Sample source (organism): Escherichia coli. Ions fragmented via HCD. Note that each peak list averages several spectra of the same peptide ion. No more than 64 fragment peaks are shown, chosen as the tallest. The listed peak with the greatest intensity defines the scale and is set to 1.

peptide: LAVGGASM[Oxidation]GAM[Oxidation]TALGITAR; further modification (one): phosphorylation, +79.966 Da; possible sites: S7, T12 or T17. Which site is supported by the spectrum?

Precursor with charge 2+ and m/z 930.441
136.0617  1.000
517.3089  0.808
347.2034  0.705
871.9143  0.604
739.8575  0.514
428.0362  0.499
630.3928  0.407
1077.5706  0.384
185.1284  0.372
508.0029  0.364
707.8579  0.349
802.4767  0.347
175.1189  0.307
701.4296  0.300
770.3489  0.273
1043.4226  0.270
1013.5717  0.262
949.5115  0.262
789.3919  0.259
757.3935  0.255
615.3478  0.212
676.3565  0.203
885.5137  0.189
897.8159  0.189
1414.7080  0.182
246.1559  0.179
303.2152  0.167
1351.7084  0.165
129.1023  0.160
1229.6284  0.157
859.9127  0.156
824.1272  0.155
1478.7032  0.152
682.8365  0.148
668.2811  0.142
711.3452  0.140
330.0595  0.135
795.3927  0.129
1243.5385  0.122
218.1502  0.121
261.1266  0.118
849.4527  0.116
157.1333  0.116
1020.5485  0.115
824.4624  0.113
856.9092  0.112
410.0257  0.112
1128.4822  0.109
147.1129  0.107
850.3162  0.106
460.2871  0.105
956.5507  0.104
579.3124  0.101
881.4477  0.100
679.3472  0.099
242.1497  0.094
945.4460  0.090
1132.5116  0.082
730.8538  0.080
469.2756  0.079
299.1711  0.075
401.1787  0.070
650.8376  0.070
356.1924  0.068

LAVGGAS[Phospho]M[Oxidation]GAM[Oxidation]TALGITAR, with S7 as the site. The fragment evidence, y8 at 802.4767, y9 at 949.5115 and y11 at 1077.5706, agrees with S7 but not with T12. With the modification on S7 there is a fit to y3 at 347.2034, y5 at 517.3089 and y6 at 630.3928; with it on T17 there is not.

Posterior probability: 99%
Annotated peaks: 175.1189: y1; 246.1559: y2; 347.2034: y3; 460.2871: y4; 517.3089: y5; 630.3928: y6; 701.4296: y7; 802.4767: y8; 949.5115: y9; 1020.5485: y10; 1077.5706: y11; 185.1284: b2; 469.2756: b6; 885.5137: y9-64; 956.5507: y10-64; 1013.5717: y11-64; 682.8365: y14-98^2+; 711.3452: y15-98^2+; 1478.7032: y16-98; 739.8575: y16-98^2+; 789.3919: y17-98^2+; 1132.5116: b13-98; 157.1333: a2; 881.4477: precursor-98^2+; 242.1497: internal-ALG